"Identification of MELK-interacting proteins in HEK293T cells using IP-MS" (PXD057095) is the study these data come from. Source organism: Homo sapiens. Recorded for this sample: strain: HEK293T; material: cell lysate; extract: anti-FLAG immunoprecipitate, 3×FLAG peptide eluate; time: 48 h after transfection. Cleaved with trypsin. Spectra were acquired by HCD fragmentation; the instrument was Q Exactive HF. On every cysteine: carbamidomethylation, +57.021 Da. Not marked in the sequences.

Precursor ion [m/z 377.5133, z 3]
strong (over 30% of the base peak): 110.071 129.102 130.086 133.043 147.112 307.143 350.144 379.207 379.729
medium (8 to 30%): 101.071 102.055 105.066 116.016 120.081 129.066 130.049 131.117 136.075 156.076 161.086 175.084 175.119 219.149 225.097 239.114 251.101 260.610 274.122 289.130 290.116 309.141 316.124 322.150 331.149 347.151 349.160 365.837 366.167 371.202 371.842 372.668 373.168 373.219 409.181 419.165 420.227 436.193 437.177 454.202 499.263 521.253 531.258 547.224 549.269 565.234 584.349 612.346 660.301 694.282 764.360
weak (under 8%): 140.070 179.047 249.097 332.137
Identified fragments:
101.071 a1
102.055 imm. E
110.071 imm. H
129.102 y1-H2O
130.086 y1-NH3
133.043 imm. C(cam)
147.112 y1
175.084 b3-H2O++
225.097 internal-HS
239.114 internal-TH
274.122 internal-LC
289.130 y2-H2O
290.116 y2-NH3
307.143 y2
347.151 b6-H2O++
349.160 b3-H2O
350.144 b3-NH3
420.227 y3
436.193 b4-H2O
437.177 b4-NH3
454.202 b4
531.258 y4-H2O
549.269 y4
565.234 b5-NH3
660.301 y5-NH3
694.282 b6-NH3
764.360 y6
Plausible peptides:
#1 QTHSQELCK	confident
Modified residues: only the fixed ones; Molecular formula: C45H75N15O17S; Calculated mass: 1129.5186 Da; Precursor error: -0.5 ppm; Cleavages seen: 6 of 8; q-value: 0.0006; Organism: Homo sapiens; Observed mass: 1129.518 Da; Order not shown by the fragments: Q1-H3